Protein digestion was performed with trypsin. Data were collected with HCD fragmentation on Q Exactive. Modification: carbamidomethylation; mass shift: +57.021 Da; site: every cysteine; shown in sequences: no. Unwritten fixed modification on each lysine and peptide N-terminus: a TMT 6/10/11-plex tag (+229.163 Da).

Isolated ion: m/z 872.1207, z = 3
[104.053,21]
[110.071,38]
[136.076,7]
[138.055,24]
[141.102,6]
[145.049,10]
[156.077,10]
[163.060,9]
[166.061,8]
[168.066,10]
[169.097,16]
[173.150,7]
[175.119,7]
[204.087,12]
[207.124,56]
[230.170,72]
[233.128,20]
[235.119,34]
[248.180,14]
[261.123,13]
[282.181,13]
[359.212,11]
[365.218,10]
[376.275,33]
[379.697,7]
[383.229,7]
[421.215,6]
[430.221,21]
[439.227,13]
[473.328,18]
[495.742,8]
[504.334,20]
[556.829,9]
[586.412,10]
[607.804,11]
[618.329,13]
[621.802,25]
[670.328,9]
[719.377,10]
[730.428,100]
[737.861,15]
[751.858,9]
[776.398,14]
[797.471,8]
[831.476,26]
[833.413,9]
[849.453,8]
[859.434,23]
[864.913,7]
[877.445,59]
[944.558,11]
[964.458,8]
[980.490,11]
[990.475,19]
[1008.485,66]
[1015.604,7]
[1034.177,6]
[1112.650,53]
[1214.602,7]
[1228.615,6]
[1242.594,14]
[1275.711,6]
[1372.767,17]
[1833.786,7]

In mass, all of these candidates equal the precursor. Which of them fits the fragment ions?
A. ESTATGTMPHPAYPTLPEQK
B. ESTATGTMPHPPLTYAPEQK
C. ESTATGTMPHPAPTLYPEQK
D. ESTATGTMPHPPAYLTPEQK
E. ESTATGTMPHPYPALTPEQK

Answer: E
Matched b and y ions: 15 for A, 14 for B, 14 for C, 16 for D and 20 for E.

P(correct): 0.99
Annotation:
376.275 y1+
504.334 y2+
730.428 y4+
831.476 y5+
944.558 y6+
1015.604 y7+
1112.650 y8+
556.829 y8++
1275.711 y9+
1372.767 y10+
359.212 b1+
618.329 b4+
719.377 b5+
776.398 b6+
877.445 b7+
1008.485 b8+
1242.594 b10+
621.802 b10++
670.328 b11++
751.858 b12++
859.434 b7-H2O+
990.475 b8-H2O+
849.453 a7+
980.490 a8+
1214.602 a10+
141.102 int PA-CO
169.097 int PA
207.124 int PH-CO
233.128 int PY-CO
235.119 int PH
261.123 int PY
282.181 int PAL
383.229 int PALT
104.053 imm M
110.071 imm H
136.076 imm Y
230.170 cleaved tag